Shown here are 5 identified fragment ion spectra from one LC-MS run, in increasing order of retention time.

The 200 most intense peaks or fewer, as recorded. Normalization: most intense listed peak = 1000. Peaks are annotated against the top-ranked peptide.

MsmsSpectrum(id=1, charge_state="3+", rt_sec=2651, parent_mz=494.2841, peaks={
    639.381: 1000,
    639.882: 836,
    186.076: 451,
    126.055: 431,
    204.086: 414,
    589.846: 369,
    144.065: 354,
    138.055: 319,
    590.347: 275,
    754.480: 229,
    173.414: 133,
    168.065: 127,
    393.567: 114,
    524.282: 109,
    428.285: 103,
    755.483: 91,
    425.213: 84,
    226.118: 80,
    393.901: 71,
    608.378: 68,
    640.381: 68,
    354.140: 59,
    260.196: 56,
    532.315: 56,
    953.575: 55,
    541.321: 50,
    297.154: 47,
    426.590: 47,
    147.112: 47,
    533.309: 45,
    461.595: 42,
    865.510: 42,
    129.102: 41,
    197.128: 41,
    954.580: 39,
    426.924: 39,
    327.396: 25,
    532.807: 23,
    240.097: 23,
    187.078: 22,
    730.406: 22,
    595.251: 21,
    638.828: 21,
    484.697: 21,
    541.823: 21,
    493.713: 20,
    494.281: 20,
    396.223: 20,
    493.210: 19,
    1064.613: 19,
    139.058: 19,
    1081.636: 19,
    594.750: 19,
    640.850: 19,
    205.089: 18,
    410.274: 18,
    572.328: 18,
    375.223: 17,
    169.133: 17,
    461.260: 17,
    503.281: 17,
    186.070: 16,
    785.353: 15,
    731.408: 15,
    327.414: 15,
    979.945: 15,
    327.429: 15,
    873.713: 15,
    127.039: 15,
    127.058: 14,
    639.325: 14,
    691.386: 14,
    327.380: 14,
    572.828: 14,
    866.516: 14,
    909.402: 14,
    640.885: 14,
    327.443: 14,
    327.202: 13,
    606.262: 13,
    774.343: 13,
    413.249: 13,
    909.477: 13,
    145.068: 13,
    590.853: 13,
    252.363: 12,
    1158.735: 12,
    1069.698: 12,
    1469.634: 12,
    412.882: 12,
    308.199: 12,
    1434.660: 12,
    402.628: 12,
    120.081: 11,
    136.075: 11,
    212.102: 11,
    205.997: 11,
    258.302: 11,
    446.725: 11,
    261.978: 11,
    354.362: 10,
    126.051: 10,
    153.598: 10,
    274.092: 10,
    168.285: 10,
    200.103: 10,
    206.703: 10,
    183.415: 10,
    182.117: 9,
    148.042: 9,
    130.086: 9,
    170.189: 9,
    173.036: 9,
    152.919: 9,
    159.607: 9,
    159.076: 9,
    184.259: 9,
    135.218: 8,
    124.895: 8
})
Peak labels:
* 147.112 = y(1)
* 260.196 = y(2)
* 428.285 = y(4)
* 754.480 = y(7)
* 953.575 = y(9)
* 1081.636 = y(10)
* 541.321 = y(10)++
* 589.846 = y(11)++
* 393.567 = y(11)+++
* 197.128 = b(2)
* 396.223 = b(4)
* 524.282 = b(5)
* 129.102 = y(1)-H2O
* 410.274 = y(4)-H2O
* 865.510 = y(8)-NH3
* 1064.613 = y(10)-NH3
* 532.315 = y(10)-H2O++
* 532.807 = y(10)-NH3++
* 169.133 = a(2)
* 138.055 = HexNAc fragment
* 144.065 = HexNAc fragment
* 168.065 = HexNAc-2H2O
* 186.076 = HexNAc-H2O
* 204.086 = HexNAc
* 426.590 = Y0+++
* 639.381 = Y0++
* 494.281 = precursor+++
* 200.103 = QA internal
* 226.118 = PQ internal
* 297.154 = PQA internal
* 327.202 = PTK internal
* 425.213 = PQAQ internal
* 608.378 = PTKPAL internal
* 139.058 = HexNAc fragment isotope
* 145.068 = HexNAc fragment isotope
* 187.078 = HexNAc-H2O isotope
* 205.089 = HexNAc isotope
* 393.901 = y(11)+++ isotope
* 426.924 = Y0+++ isotope
* 541.823 = y(10)++ isotope
* 590.347 = y(11)++ isotope
* 590.853 = y(11)++ 2nd isotope
* 639.882 = Y0++ isotope
* 640.381 = Y0++ 2nd isotope
* 640.885 = Y0++ 3rd isotope
* 755.483 = y(7) isotope
* 866.516 = y(8)-NH3 isotope
* 954.580 = y(9) isotope
Top hit: VPQAQPT(O-HexNAc1)KPALK, highly likely, 90%
Modifications: O-linked sugar of composition HexNAc1 on T7
Precursor mass error: +0.5 ppm

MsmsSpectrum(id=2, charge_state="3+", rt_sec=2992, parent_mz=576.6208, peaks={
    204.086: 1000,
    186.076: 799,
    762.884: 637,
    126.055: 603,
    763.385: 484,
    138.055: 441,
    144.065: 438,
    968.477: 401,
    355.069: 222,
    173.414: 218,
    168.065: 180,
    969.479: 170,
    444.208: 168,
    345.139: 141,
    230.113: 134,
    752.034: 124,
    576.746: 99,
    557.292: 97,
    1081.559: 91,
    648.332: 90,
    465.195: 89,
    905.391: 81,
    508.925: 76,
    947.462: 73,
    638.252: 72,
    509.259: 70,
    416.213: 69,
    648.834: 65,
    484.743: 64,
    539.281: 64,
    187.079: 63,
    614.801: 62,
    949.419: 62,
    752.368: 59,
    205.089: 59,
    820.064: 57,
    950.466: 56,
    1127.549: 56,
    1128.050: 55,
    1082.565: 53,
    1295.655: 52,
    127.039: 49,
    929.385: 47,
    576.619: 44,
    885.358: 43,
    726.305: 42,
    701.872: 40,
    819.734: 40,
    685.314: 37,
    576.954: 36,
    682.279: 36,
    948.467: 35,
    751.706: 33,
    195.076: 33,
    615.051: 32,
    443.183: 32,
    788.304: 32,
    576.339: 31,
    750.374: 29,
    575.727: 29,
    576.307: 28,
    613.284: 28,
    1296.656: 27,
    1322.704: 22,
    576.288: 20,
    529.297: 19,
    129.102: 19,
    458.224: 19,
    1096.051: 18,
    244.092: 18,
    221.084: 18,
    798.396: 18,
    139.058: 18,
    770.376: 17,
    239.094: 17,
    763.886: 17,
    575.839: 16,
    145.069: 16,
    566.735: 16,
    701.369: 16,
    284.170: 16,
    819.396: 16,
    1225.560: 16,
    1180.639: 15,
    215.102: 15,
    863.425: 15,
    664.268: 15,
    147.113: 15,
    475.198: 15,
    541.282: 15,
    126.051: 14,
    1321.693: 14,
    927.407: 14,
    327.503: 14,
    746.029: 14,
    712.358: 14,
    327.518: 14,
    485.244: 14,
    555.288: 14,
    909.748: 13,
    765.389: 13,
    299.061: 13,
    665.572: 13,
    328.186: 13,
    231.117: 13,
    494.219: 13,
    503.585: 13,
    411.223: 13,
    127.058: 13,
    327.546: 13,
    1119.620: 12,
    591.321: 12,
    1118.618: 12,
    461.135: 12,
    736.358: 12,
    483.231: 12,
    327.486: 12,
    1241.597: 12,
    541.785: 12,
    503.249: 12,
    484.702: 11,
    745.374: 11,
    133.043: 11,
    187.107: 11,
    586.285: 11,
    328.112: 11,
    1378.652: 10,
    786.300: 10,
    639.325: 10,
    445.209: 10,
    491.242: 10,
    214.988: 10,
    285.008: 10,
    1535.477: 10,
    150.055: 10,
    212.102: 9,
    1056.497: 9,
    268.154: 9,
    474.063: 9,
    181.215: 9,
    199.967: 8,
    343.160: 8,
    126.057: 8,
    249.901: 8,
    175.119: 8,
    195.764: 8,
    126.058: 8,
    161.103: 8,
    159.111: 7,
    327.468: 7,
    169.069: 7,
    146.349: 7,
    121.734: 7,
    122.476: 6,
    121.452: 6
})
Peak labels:
* 147.113 = y(1)
* 284.170 = y(2)
* 555.288 = y(5)
* 770.376 = y(7)
* 968.477 = y(9)
* 484.743 = y(9)++
* 1081.559 = y(10)
* 541.282 = y(10)++
* 1180.639 = y(11)
* 1295.655 = y(12)
* 648.332 = y(12)++
* 712.358 = y(13)++
* 230.113 = b(2)
* 345.139 = b(3)
* 444.208 = b(4)
* 557.292 = b(5)
* 1241.597 = b(12)
* 1378.652 = b(13)
* 129.102 = y(1)-H2O
* 950.466 = y(9)-H2O
* 328.112 = b(3)-NH3
* 539.281 = b(5)-H2O
* 416.213 = a(4)
* 529.297 = a(5)
* 138.055 = HexNAc fragment
* 144.065 = HexNAc fragment
* 168.065 = HexNAc-2H2O
* 186.076 = HexNAc-H2O
* 204.086 = HexNAc
* 508.925 = Y0+++
* 762.884 = Y0++
* 576.619 = precursor+++
* 187.107 = DV-CO internal
* 215.102 = DV internal
* 244.092 = QD internal
* 328.186 = DVL internal
* 343.160 = QDV internal
* 139.058 = HexNAc fragment isotope
* 145.069 = HexNAc fragment isotope
* 169.069 = HexNAc-2H2O isotope
* 187.079 = HexNAc-H2O isotope
* 205.089 = HexNAc isotope
* 231.117 = b(2) isotope
* 445.209 = b(4) isotope
* 485.244 = y(9)++ isotope
* 509.259 = Y0+++ isotope
* 541.785 = y(10)++ isotope
* 576.954 = precursor+++ isotope
* 648.834 = y(12)++ isotope
* 763.385 = Y0++ isotope
* 763.886 = Y0++ 2nd isotope
* 969.479 = y(9) isotope
* 1082.565 = y(10) isotope
* 1296.656 = y(12) isotope
Top hit: TQDVLPTSQGVDHK, carrying O-linked sugar of composition HexNAc1 (+203.079 Da) at an undetermined site, highly likely, 90%

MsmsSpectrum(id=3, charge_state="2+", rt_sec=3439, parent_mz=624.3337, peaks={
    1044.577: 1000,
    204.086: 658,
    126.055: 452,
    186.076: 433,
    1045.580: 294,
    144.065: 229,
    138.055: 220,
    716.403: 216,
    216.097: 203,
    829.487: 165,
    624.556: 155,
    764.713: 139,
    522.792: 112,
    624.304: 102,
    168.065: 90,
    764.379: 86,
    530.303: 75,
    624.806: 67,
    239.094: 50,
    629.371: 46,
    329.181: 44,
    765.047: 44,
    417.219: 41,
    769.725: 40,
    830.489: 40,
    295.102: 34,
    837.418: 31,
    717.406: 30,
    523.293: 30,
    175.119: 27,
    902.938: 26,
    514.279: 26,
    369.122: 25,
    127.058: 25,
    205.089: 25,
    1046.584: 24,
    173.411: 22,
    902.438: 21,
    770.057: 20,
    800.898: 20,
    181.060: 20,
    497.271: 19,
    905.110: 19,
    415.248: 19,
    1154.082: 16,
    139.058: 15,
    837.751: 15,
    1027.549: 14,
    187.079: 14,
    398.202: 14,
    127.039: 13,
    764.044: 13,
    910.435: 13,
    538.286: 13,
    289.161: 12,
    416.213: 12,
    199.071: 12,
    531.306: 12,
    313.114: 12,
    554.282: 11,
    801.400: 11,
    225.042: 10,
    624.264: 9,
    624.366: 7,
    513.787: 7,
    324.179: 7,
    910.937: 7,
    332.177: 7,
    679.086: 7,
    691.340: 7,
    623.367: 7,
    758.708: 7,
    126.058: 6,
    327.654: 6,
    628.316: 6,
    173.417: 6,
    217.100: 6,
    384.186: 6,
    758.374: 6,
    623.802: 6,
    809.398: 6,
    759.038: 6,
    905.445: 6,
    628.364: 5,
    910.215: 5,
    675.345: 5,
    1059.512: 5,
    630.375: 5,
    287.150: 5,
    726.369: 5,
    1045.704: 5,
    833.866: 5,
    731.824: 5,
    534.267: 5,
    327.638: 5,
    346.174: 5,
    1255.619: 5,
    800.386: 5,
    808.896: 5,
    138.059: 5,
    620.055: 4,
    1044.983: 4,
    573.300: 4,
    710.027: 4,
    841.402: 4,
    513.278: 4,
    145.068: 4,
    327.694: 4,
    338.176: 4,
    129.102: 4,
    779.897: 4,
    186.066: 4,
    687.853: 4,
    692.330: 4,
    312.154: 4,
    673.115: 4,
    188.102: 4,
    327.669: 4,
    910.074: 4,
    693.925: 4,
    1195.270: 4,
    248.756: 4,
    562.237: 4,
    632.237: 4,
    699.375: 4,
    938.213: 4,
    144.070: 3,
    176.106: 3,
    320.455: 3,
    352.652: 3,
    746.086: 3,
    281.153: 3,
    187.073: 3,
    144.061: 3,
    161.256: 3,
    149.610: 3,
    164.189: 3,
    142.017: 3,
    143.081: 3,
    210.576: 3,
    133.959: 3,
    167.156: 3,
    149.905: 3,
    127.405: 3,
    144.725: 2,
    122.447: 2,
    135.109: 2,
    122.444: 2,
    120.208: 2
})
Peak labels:
* 175.119 = y(1)
* 289.161 = y(2)
* 417.219 = y(3)
* 530.303 = y(4)
* 629.371 = y(5)
* 716.403 = y(6)
* 829.487 = y(7)
* 415.248 = y(7)++
* 216.097 = b(2)
* 329.181 = b(3)
* 416.213 = b(4)
* 199.071 = b(2)-NH3
* 398.202 = b(4)-H2O
* 497.271 = b(5)-H2O
* 138.055 = HexNAc fragment
* 144.065 = HexNAc fragment
* 168.065 = HexNAc-2H2O
* 186.076 = HexNAc-H2O
* 204.086 = HexNAc
* 522.792 = Y0++
* 1044.577 = Y0
* 139.058 = HexNAc fragment isotope
* 145.068 = HexNAc fragment isotope
* 187.079 = HexNAc-H2O isotope
* 205.089 = HexNAc isotope
* 217.100 = b(2) isotope
* 523.293 = Y0++ isotope
* 531.306 = y(4) isotope
* 630.375 = y(5) isotope
* 717.406 = y(6) isotope
* 830.489 = y(7) isotope
* 1045.580 = Y0 isotope
* 1046.584 = Y0 2nd isotope
Top hit: SQISVLQNR with O-linked sugar of composition HexNAc1 (+203.079 Da); the site is not settled, highly likely, 90%

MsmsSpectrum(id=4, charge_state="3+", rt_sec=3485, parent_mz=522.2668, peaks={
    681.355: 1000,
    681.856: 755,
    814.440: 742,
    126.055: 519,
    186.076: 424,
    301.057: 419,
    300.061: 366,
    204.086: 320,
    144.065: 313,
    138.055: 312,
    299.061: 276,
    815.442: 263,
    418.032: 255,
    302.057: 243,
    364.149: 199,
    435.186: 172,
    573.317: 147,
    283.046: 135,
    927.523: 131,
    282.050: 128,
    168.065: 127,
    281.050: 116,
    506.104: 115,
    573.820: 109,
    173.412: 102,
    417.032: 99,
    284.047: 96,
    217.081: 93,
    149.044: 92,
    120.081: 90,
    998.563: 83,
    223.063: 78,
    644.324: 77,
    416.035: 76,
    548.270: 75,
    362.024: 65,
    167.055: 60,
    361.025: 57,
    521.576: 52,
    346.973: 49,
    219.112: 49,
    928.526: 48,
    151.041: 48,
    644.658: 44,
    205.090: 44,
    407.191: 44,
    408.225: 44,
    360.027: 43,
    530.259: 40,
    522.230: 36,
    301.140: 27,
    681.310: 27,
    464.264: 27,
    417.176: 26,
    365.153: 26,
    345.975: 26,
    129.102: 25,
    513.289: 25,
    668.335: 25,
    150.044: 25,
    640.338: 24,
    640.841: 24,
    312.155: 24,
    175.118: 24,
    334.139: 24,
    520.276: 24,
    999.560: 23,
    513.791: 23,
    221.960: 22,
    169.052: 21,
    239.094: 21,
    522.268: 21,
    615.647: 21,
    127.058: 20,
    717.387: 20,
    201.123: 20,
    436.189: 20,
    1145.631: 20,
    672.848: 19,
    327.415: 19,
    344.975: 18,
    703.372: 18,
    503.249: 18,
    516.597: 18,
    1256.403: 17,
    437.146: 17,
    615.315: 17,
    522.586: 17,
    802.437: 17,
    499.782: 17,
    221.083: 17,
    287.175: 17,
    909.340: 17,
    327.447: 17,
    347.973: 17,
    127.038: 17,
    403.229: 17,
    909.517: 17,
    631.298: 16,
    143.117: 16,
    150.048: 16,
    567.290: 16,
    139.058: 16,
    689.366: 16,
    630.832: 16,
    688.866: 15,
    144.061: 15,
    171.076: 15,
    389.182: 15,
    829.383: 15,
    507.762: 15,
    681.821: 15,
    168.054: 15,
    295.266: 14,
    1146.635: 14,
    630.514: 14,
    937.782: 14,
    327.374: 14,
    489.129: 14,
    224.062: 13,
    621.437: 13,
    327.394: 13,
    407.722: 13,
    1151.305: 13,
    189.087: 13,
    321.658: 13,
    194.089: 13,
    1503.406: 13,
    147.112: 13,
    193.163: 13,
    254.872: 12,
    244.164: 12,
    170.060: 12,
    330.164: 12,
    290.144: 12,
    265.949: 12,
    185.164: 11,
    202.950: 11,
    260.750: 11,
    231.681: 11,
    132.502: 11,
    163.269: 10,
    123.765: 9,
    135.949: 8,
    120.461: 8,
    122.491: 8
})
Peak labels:
* 717.387 = y(6)
* 814.440 = y(7)
* 927.523 = y(8)
* 464.264 = y(8)++
* 998.563 = y(9)
* 499.782 = y(9)++
* 1145.631 = y(10)
* 573.317 = y(10)++
* 630.832 = y(11)++
* 217.081 = b(2)
* 364.149 = b(3)
* 435.186 = b(4)
* 548.270 = b(5)
* 129.102 = y(1)-H2O
* 909.517 = y(8)-H2O
* 417.176 = b(4)-H2O
* 530.259 = b(5)-H2O
* 407.191 = a(4)
* 520.276 = a(5)
* 138.055 = HexNAc fragment
* 144.065 = HexNAc fragment
* 168.065 = HexNAc-2H2O
* 186.076 = HexNAc-H2O
* 204.086 = HexNAc
* 681.355 = Y0++
* 522.268 = precursor+++
* 219.112 = FA internal
* 334.139 = DFA internal
* 668.335 = PNQEAK internal
* 120.081 = Imm-F
* 139.058 = HexNAc fragment isotope
* 205.090 = HexNAc isotope
* 365.153 = b(3) isotope
* 436.189 = b(4) isotope
* 573.820 = y(10)++ isotope
* 681.856 = Y0++ isotope
* 815.442 = y(7) isotope
* 928.526 = y(8) isotope
* 999.560 = y(9) isotope
* 1146.635 = y(10) isotope
Top hit: T(O-HexNAc1)DFALPNQEAKK, highly likely, 90%
Modifications: O-linked sugar of composition HexNAc1 on T1
Precursor mass error: +0.3 ppm

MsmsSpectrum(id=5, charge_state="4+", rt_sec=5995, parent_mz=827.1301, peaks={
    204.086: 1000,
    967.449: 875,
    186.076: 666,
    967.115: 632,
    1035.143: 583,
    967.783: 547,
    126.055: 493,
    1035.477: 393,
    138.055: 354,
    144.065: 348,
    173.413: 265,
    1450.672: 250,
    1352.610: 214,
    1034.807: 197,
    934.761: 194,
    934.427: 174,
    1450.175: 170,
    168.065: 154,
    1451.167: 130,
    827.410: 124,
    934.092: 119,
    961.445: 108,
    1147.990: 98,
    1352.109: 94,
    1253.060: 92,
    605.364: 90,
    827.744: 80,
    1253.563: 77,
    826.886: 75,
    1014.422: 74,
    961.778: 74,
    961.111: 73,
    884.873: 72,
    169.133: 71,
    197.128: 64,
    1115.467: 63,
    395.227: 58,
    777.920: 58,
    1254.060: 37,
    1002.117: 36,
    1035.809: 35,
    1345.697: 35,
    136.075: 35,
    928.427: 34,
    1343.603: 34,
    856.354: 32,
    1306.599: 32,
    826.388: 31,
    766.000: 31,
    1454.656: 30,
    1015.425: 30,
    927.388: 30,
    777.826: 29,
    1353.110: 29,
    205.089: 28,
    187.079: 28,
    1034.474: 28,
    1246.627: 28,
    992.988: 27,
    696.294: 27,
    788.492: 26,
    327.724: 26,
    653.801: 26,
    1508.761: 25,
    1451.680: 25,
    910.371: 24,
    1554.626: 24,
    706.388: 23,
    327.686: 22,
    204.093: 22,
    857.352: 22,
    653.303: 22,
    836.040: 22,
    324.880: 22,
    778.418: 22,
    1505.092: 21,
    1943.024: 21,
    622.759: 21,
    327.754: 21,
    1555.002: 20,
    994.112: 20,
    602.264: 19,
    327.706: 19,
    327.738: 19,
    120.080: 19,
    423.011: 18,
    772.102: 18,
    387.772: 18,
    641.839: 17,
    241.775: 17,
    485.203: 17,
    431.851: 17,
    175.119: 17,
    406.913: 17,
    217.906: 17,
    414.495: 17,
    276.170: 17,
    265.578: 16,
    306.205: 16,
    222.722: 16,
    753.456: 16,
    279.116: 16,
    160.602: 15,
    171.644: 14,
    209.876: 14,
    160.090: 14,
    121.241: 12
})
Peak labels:
* 175.119 = y(1)
* 856.354 = y(7)
* 927.388 = y(8)
* 1014.422 = y(9)
* 1115.467 = y(10)
* 622.759 = y(11)++
* 696.294 = y(12)++
* 777.826 = y(13)++
* 884.873 = y(15)++
* 1147.990 = y(20)++
* 1253.060 = y(22)++
* 1352.109 = y(24)++
* 934.092 = y(25)+++
* 197.128 = b(2)
* 395.227 = b(4)
* 605.364 = b(6)
* 1246.627 = b(12)
* 1345.697 = b(13)
* 1508.761 = b(14)
* 910.371 = y(8)-NH3
* 1343.603 = y(24)-NH3++
* 276.170 = b(3)-H2O
* 169.133 = a(2)
* 138.055 = HexNAc fragment
* 144.065 = HexNAc fragment
* 168.065 = HexNAc-2H2O
* 186.076 = HexNAc-H2O
* 204.086 = HexNAc
* 967.115 = Y0+++
* 1034.807 = Y1+++
* 1450.175 = Y0++
* 120.080 = Imm-F
* 136.075 = Imm-Y
* 187.079 = HexNAc-H2O isotope
* 205.089 = HexNAc isotope
* 857.352 = y(7) isotope
* 934.427 = y(25)+++ isotope
* 934.761 = y(25)+++ 2nd isotope
* 967.449 = Y0+++ isotope
* 967.783 = Y0+++ 2nd isotope
* 1015.425 = y(9) isotope
* 1035.143 = Y1+++ isotope
* 1035.477 = Y1+++ 2nd isotope
* 1035.809 = Y1+++ 3rd isotope
* 1253.563 = y(22)++ isotope
* 1254.060 = y(22)++ 2nd isotope
* 1352.610 = y(24)++ isotope
* 1353.110 = y(24)++ 2nd isotope
* 1450.672 = Y0++ isotope
* 1451.167 = Y0++ 2nd isotope
* 1451.680 = Y0++ 3rd isotope
Top hit: VPPTPLPTNDVDVYFETSADDNEHAR with O-linked sugar of composition HexNAc2 (+406.159 Da) (unlocalised), highly likely, 90%

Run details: Material from Homo sapiens was analysed. The sample: material: cells; extract: tryptic digest, VVA lectin enrichment (Tn glycopeptides). The peptides result from digestion with trypsin. Note that the data were acquired on Orbitrap Fusion with HCD fragmentation.